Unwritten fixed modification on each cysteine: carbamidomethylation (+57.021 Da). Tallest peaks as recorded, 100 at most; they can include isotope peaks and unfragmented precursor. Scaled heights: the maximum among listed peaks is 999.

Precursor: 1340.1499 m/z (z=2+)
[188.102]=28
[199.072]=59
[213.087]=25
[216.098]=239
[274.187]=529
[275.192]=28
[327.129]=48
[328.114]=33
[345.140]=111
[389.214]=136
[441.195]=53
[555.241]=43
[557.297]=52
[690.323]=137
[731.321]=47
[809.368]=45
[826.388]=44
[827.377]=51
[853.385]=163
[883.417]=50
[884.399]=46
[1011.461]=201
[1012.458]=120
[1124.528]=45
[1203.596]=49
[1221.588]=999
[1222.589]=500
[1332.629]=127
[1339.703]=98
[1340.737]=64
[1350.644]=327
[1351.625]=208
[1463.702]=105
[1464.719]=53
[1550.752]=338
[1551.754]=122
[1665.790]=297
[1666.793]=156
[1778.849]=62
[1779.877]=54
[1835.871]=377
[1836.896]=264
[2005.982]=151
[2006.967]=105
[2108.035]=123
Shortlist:
  NTELDTGLGLDSIEPLGTYWDDVR, probability 99%
Modifications: none | Molecular formula: C117H179N29O43 | Theoretical neutral mass: 2678.2712 Da | Precursor error: +5.3 ppm | Intensity explained: 84% | Bonds covered: 17 of 23 | Observed mass: 2678.285 Da
Peak labels: 274.19 (y2) | 389.21 (y3) | 690.32 (y5) | 853.39 (y6) | 1011.46 (y8) | 1124.53 (y9) | 1221.59 (y10) | 1350.64 (y11) | 1463.70 (y12) | 1550.75 (y13) | 1665.79 (y14) | 1778.85 (y15) | 1835.87 (y16) | 2005.98 (y18) | 216.10 (b2) | 345.14 (b3) | 731.32 (b7) | 1203.60 (y10-H2O) | 1332.63 (y11-H2O) | 199.07 (b2-NH3) | 327.13 (b3-H2O) | 328.11 (b3-NH3) | 441.20 (b4-NH3) | 555.24 (b5-H2O) | 826.39 (b8-H2O) | 827.38 (b8-NH3) | 883.42 (b9-H2O) | 884.40 (b9-NH3) | 188.10 (a2) | 275.19 (y2 M+1) | 1012.46 (y8 M+1) | 1222.59 (y10 M+1) | 1551.75 (y13 M+1) | 1666.79 (y14 M+1)

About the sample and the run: Organism(s): Phaeocystis antarctica. Proteolysis was carried out with trypsin. Which instrument? Q Exactive.